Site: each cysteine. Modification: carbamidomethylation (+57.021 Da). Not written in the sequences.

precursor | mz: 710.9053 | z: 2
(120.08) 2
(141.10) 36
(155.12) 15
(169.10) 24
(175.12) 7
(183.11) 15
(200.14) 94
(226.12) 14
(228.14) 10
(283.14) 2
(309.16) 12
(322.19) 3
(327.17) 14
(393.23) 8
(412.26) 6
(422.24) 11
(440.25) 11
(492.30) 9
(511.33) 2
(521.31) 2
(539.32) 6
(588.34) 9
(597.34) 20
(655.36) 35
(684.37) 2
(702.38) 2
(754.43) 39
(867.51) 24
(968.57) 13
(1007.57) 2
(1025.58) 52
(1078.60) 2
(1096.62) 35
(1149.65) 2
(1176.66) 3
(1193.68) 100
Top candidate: NIPAGTLVYVAFR (99%)
PTMs: none
Molecular formula: C67H105N17O17
Matched intensity: 88%
Residues the ladder does not order: N1-I2
Interpreted peaks: immonium F 120.08; internal PA-CO 141.10; internal PA 169.10; y1 175.12; a2 200.14; internal PAG 226.12; b2 228.14; y2 322.19; internal PAGT 327.17; y3 393.23; internal PAGTL 440.25; y4 492.30; internal PAGTLV 539.32; y11-H2O++ 588.34; y11++ 597.34; y5 655.36; y6 754.43; y7 867.51; y8 968.57; y9-H2O 1007.57; y9 1025.58; y10 1096.62; y11 1193.68

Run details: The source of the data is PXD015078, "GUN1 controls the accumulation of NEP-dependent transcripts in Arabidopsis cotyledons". The sample originates from Arabidopsis thaliana. Experimental condition: strain: Col-0; genotype: wild type; material: seedlings (cotyledons); treatment: lincomycin; time: 6 days after sowing; extract: soluble protein fraction. The peptides result from digestion with trypsin. Run on Q Exactive.